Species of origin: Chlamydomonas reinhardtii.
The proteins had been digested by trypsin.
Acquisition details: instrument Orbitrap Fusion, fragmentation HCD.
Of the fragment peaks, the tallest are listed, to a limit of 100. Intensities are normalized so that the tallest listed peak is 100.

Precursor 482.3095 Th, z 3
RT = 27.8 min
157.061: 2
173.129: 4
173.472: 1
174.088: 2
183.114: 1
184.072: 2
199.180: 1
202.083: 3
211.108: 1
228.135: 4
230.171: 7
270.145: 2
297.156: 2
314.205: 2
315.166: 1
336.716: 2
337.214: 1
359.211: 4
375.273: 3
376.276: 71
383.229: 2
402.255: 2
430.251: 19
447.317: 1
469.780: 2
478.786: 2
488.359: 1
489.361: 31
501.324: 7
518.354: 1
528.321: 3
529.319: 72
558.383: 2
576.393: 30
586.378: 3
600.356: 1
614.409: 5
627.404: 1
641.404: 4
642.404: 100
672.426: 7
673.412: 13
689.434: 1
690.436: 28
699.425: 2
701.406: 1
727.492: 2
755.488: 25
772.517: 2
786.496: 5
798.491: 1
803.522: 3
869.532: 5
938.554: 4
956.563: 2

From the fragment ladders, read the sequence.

Charge 3+ and m/z 482.3095 put the neutral mass of the precursor at 1443.907 Da.

y-ion ladder, read starting at the C-terminus, from H2O plus a proton (19.018):
y1 376.276: +357.258 = K(+229.16)
y2 489.361: +113.085 = L/I
y3 576.393: +87.032 = S
y4 690.436: +114.043 = N
y5 803.522: +113.086 = L/I
What remains between the final y ion and the whole peptide (MH+)? 641.39 = residues left unassigned

We read the b series from the N-terminus, starting from a proton (1.007):
b1 359.211: +358.204 = E with the terminal +229.16
b2 430.251: +71.040 = A
b3 529.319: +99.068 = V
b4 642.404: +113.085 = L/I
b5 755.488: +113.084 = L/I
b6 869.532: +114.044 = N
b7 956.563: +87.031 = S
What is left from the last b ion to MH+ less water: 470.34 = a gap (could be K(+229.16) + L/I, in either order)

Assigned peptide [+229.1629]-EAVLLNSLK[+229.1629], theoretical mass 1443.907 Da. Caveat: nothing in these steps tells L from I.

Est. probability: 0.99
Marked peaks: [(642.404, "b(4)"), (529.319, "b(3)"), (376.276, "y(1)"), (489.361, "y(2)"), (576.393, "y(3)"), (690.436, "y(4)"), (755.488, "b(5)"), (430.251, "b(2)"), (673.412, "y(4)-NH3"), (672.426, "y(4)-H2O"), (501.324, "a(3)"), (230.171, "tag ion"), (869.532, "b(6)"), (786.496, "y(5)-NH3"), (614.409, "a(4)"), (228.135, "internal LN"), (938.554, "b(7)-H2O"), (359.211, "b(1)"), (803.522, "y(5)"), (202.083, "internal NS"), (558.383, "y(3)-H2O"), (297.156, "internal LNS-H2O"), (174.088, "internal NS-CO"), (184.072, "internal NS-H2O"), (956.563, "b(7)"), (336.716, "y(4)-H2O^2"), (727.492, "a(5)"), (315.166, "internal LNS")]